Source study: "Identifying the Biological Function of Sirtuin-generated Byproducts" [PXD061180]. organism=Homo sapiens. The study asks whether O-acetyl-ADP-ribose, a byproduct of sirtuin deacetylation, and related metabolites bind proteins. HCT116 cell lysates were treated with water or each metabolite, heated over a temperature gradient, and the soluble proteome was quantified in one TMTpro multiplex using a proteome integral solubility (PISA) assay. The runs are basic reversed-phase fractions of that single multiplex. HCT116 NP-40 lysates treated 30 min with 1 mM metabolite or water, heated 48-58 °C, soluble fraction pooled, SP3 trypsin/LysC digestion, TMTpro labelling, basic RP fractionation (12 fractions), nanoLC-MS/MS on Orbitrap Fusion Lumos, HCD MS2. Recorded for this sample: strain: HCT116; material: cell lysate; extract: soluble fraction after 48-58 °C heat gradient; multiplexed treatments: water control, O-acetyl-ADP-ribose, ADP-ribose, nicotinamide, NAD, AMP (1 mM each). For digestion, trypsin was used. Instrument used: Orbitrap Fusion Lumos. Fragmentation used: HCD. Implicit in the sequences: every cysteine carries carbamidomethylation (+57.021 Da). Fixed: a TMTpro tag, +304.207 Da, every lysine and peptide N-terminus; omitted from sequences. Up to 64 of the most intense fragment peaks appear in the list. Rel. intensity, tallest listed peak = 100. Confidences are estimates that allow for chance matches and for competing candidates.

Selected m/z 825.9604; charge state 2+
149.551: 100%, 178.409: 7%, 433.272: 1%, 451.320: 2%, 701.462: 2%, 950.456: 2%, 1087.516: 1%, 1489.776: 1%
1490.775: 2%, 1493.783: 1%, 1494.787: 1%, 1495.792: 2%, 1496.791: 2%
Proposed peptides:
- QICEDHIK [high, 90%]
PTMs: only the fixed ones; Molecular formula: C59[13C]14H121N15[15N]4O21S; Intensity explained: 7%; Cleavages seen: 4 of 7; Protein: Cullin-4B (CUL4B, Q13620); Position in protein: 262-269; Organism: Homo sapiens; Stretches of unproven order: I2-D5
Labelled peaks: {"y1": 451.320, "y3": 701.462, "b1": 433.272, "b5": 950.456, "b6": 1087.516}